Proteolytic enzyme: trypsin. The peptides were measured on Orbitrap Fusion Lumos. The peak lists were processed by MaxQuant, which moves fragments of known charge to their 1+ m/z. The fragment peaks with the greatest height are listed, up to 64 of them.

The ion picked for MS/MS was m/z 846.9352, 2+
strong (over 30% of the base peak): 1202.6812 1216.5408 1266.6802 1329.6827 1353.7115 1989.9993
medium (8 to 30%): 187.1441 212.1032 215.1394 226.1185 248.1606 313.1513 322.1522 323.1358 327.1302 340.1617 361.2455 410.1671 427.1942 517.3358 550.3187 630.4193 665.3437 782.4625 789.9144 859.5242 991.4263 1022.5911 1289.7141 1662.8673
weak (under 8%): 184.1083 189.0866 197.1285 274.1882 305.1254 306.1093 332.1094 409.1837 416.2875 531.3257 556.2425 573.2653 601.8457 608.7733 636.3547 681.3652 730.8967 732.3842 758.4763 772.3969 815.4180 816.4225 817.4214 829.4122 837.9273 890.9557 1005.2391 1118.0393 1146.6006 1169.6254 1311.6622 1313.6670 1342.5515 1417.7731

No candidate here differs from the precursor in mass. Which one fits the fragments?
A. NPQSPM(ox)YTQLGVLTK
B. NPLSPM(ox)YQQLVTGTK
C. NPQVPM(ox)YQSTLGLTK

The answer is A. The b and y ion matches total 14 for A, 3 for B and 6 for C.

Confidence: 99%
Peak annotations:
248.1606 y_2 +TK
361.2455 y_3 +L
517.3358 y_5 +GV
630.4193 y_6 +L
758.4763 y_7 +Q
859.5242 y_8 +T
1022.5911 y_9 +Y
1169.6254 y_10 +M(ox)
1266.6802 y_11 +P
1353.7115 y_12 +S
789.9144 y_14 2+ +PQ
212.1032 b_2 +NP
340.1617 b_3 +Q
427.1942 b_4 +S
1202.6812 y_11-CH4SO
1289.7141 y_12-CH4SO
1417.7731 y_13-CH4SO
732.3842 y_13-H2O 2+
322.1522 b_3-H2O
323.1358 b_3-NH3
409.1837 b_4-H2O
410.1671 b_4-NH3
1216.5408 b_11-NH3
184.1083 a_2
837.9273 parent-H2O 2+
187.1441 int(LT-CO)
197.1285 int(LT-H2O)
215.1394 int(LT)
226.1185 int(PQ)
313.1513 int(PQS)